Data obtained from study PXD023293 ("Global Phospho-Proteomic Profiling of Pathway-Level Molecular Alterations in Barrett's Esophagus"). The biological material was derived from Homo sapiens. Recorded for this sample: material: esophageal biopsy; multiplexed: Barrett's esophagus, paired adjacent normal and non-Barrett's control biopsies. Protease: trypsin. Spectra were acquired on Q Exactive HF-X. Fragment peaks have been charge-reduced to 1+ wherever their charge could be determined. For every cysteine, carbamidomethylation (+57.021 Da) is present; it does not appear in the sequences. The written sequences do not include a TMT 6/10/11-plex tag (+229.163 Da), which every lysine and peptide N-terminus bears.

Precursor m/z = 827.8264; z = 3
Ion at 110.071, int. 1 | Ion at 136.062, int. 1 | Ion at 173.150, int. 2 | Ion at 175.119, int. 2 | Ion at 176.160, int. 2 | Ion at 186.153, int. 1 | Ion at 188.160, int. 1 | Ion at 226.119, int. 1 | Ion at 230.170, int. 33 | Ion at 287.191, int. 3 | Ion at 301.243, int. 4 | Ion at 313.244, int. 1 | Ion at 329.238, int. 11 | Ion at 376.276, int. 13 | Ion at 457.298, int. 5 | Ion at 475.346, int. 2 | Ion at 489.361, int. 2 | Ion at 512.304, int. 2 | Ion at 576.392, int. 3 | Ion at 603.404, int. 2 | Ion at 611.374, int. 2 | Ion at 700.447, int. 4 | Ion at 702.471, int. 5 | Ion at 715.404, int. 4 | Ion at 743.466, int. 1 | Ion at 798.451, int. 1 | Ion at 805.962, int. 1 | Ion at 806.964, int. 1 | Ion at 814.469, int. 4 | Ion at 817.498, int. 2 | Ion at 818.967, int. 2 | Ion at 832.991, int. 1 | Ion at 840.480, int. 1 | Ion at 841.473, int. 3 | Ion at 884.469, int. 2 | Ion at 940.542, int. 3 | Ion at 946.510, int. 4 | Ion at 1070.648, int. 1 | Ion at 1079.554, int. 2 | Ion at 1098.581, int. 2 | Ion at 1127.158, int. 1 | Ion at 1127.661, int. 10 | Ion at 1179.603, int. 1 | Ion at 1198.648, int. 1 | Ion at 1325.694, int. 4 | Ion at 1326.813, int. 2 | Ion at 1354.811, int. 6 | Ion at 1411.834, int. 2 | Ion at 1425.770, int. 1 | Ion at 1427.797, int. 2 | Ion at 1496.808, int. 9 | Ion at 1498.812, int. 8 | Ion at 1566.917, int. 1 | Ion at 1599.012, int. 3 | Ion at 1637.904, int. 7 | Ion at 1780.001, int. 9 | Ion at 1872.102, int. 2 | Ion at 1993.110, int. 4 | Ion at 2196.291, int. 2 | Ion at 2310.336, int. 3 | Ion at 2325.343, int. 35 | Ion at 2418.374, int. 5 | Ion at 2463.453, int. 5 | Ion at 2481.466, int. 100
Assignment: GPQVSGELKGPGVDVNLK 99%
Mods: only the fixed ones; Chemical formula: C102[13C]12H192N25[15N]3O32; Share of listed intensity explained: 55%; Cleavages seen: 11 of 17; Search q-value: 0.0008; Source protein: Neuroblast differentiation-associated protein AHNAK (AHNAK, Q09666); Organism: Homo sapiens; Measured neutral mass: 2480.457 Da; Stretches of unproven order: P2-Q3, S5-E7, L8-K9, P11-V13
Fragment annotation:
Ion at 110.071, int. 1 (unknown) | Ion at 136.062, int. 1 (unknown) | Ion at 173.150, int. 2 (unknown) | Ion at 175.119, int. 2 (unknown) | Ion at 176.160, int. 2 (unknown) | Ion at 186.153, int. 1 (unknown) | Ion at 188.160, int. 1 (unknown) | Ion at 226.119, int. 1 (unknown) | Ion at 230.170, int. 33 (tag ion) | Ion at 287.191, int. 3 (b1) | Ion at 301.243, int. 4 (unknown) | Ion at 313.244, int. 1 (unknown) | Ion at 329.238, int. 11 (unknown) | Ion at 376.276, int. 13 (y1) | Ion at 457.298, int. 5 (unknown) | Ion at 475.346, int. 2 (unknown) | Ion at 489.361, int. 2 (y2) | Ion at 512.304, int. 2 (b3) | Ion at 576.392, int. 3 (unknown) | Ion at 603.404, int. 2 (y3) | Ion at 611.374, int. 2 (b4) | Ion at 700.447, int. 4 (unknown) | Ion at 702.471, int. 5 (y4) | Ion at 715.404, int. 4 (unknown) | Ion at 743.466, int. 1 (unknown) | Ion at 798.451, int. 1 (unknown) | Ion at 805.962, int. 1 (unknown) | Ion at 806.964, int. 1 (unknown) | Ion at 814.469, int. 4 (unknown) | Ion at 817.498, int. 2 (y5) | Ion at 818.967, int. 2 (unknown) | Ion at 832.991, int. 1 (b13 2+) | Ion at 840.480, int. 1 (unknown) | Ion at 841.473, int. 3 (unknown) | Ion at 884.469, int. 2 (b7) | Ion at 940.542, int. 3 (unknown) | Ion at 946.510, int. 4 (unknown) | Ion at 1070.648, int. 1 (y8) | Ion at 1079.554, int. 2 (unknown) | Ion at 1098.581, int. 2 (unknown) | Ion at 1127.158, int. 1 (unknown) | Ion at 1127.661, int. 10 (y9) | Ion at 1179.603, int. 1 (unknown) | Ion at 1198.648, int. 1 (unknown) | Ion at 1325.694, int. 4 (unknown) | Ion at 1326.813, int. 2 (a9) | Ion at 1354.811, int. 6 (b9) | Ion at 1411.834, int. 2 (b10) | Ion at 1425.770, int. 1 (unknown) | Ion at 1427.797, int. 2 (unknown) | Ion at 1496.808, int. 9 (unknown) | Ion at 1498.812, int. 8 (unknown) | Ion at 1566.917, int. 1 (unknown) | Ion at 1599.012, int. 3 (unknown) | Ion at 1637.904, int. 7 (unknown) | Ion at 1780.001, int. 9 (b14) | Ion at 1872.102, int. 2 (unknown) | Ion at 1993.110, int. 4 (b16) | Ion at 2196.291, int. 2 (unknown) | Ion at 2310.336, int. 3 (unknown) | Ion at 2325.343, int. 35 (unknown) | Ion at 2418.374, int. 5 (unknown) | Ion at 2463.453, int. 5 (unknown) | Ion at 2481.466, int. 100 (prec)